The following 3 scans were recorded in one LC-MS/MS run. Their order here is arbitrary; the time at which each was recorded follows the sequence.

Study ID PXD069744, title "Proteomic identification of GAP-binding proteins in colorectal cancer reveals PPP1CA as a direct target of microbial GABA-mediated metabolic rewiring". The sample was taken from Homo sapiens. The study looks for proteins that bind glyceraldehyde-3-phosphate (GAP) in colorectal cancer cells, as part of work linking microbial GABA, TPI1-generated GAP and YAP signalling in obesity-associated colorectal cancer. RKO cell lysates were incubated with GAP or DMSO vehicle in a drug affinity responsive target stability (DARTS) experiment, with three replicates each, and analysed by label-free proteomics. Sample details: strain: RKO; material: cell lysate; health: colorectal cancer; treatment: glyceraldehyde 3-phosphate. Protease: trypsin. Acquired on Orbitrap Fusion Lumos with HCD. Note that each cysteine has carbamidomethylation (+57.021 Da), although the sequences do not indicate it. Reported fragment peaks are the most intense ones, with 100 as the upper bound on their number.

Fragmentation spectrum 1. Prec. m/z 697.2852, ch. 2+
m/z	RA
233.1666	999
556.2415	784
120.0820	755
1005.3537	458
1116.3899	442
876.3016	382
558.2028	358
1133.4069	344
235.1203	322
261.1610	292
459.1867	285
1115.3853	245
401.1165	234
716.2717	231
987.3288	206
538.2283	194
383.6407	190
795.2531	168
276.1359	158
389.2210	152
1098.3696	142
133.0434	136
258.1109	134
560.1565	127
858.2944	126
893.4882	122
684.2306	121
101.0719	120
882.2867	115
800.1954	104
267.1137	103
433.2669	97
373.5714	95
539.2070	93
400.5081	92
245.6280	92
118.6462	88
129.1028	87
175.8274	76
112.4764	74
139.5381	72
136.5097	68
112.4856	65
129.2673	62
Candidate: LFQECCPHSTD (prob. 0.99)
Ions assigned: 459.1867: y_4, 556.2415: y_5, 716.2717: y_6, 876.3016: y_7, 1005.3537: y_8, 1133.4069: y_9, 261.1610: b_2, 389.2210: b_3, 538.2283: y_5-H2O, 858.2944: y_7-H2O, 987.3288: y_8-H2O, 1116.3899: y_9-NH3, 558.2028: y_9-H2O^2+, 233.1666: a_2, 235.1203: int. PH, 258.1109: int. QE, 276.1359: int. FQ, 101.0719: imm(Q), 120.0820: imm(F), 133.0434: imm(C(cam))
Elution time: 39.0 minutes

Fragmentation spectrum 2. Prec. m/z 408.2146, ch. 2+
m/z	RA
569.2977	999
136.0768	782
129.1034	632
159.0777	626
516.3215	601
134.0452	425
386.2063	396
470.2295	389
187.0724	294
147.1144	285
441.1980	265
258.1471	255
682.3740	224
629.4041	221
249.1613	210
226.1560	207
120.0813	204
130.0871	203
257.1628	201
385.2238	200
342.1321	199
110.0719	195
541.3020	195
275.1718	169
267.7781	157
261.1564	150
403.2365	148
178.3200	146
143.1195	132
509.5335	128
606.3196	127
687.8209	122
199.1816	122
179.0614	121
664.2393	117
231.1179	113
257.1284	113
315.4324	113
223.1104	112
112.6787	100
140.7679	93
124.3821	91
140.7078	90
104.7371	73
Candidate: KPEDVLD (prob. 0.85) / other (prob. 0.15)
Ions assigned: 134.0452: y_1, 226.1560: b_2, 470.2295: b_4, 569.2977: b_5, 682.3740: b_6, 541.3020: a_5, 342.1321: int. PED, 441.1980: int. PEDV
Elution time: 29.7 minutes

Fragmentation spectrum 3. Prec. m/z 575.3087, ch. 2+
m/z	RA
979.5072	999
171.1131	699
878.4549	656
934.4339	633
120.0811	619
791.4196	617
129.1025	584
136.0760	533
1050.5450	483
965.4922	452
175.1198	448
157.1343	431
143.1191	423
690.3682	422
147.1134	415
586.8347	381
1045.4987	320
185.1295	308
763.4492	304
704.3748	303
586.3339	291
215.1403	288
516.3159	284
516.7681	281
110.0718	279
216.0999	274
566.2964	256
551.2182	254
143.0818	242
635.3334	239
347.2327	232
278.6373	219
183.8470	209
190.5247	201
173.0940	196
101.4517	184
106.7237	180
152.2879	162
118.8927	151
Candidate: VATSSLDQ[Deamidated]TVK (prob. 0.95)
Ions assigned: 147.1134: y_1, 347.2327: y_3, 704.3748: y_6, 791.4196: y_7, 878.4549: y_8, 979.5072: y_9, 1050.5450: y_10, 171.1131: b_2, 129.1025: y_1-H2O, 516.7681: y_10-H2O^2+, 143.1191: a_2, 566.2964: parent-H2O^2+
Elution time: 38.2 minutes